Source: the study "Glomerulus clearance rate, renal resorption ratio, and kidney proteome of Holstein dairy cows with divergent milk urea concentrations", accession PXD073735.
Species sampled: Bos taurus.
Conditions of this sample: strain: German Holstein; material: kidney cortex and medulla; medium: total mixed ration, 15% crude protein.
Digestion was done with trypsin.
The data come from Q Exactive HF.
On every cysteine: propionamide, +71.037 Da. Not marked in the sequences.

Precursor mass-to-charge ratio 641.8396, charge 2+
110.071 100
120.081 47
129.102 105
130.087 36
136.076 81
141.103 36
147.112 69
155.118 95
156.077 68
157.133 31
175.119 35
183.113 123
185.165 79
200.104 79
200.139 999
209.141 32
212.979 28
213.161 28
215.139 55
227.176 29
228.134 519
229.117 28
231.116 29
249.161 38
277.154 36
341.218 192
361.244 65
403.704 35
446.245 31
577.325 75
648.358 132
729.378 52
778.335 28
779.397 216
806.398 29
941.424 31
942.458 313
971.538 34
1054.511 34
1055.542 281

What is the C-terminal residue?
Lysine [K].

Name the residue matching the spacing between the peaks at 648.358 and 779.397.
The residue matching the gap of 131.039 is methionine (M), residue mass 131.040.

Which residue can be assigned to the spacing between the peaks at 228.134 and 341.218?
Gap 113.084: leucine or isoleucine (L/I), residue mass 113.084.

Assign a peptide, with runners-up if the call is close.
{"NILYMASETIK": "very high, 99%"}

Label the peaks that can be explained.
129.102 y1-H2O
130.087 y1-NH3
136.076 immonium Y
147.112 y1
200.139 a2
215.139 internal-TI
227.176 internal-IL
228.134 b2
249.161 internal-LY-CO
277.154 internal-LY
341.218 b3
361.244 y3
577.325 y5
648.358 y6
779.397 y7
942.458 y8
1055.542 y9